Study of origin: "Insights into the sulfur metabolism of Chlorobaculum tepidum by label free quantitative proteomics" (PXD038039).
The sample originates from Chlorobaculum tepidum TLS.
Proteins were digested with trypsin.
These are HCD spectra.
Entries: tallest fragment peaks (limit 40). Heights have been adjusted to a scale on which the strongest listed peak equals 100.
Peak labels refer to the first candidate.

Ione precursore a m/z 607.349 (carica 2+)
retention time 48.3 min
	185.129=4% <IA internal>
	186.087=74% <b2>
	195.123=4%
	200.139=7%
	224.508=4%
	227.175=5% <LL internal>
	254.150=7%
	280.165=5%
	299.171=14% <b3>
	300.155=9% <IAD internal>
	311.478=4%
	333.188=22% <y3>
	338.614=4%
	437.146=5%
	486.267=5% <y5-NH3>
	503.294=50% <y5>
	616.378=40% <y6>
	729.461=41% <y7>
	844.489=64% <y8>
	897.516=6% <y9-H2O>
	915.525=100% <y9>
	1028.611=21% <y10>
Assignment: ANIADLLGIGTR
Certainty: 99%
Mods: none | Bond coverage: 7 of 11